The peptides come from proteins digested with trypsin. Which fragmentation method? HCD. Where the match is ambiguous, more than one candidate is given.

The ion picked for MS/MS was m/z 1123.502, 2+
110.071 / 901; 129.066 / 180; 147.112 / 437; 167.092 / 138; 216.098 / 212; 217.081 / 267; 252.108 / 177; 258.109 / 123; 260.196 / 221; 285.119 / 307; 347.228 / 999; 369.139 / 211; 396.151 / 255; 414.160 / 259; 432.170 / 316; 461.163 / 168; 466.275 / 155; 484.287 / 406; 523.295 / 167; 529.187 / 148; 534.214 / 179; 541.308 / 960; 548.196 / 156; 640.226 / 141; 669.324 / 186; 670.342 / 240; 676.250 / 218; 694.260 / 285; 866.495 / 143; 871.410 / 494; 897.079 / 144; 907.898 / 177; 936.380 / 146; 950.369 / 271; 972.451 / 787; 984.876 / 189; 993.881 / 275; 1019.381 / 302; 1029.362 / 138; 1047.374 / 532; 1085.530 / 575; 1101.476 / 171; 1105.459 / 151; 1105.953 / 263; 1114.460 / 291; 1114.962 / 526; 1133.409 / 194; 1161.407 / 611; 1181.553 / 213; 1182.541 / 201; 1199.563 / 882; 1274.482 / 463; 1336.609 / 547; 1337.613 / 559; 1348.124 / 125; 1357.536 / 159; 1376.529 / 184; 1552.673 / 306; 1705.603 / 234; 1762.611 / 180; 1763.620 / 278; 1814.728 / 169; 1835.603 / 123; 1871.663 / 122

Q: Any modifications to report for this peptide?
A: None.

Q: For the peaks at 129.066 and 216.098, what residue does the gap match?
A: The residue matching the gap of 87.032 is serine (S), residue mass 87.032.

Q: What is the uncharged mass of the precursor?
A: Computed: 2244.989 Da. Method: (m/z − 1.00728) × 2.

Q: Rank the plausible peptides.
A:
* AGSSEFDSEHNLTSNEGHSLK	0.99

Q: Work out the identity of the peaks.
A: 110.071 -> immonium H; 129.066 -> b2; 147.112 -> y1; 216.098 -> b3; 260.196 -> y2; 285.119 -> b4-H2O; 347.228 -> y3; 414.160 -> b5-H2O; 432.170 -> b5; 466.275 -> y4-H2O; 484.287 -> y4; 523.295 -> y5-H2O; 541.308 -> y5; 676.250 -> b7-H2O; 694.260 -> b7

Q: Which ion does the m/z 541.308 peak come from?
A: m/z 541.308 is identified as y5, representing the last 5 residues (GHSLK), charge 1+.

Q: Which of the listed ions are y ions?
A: y1, y2, y3, y4 and y5.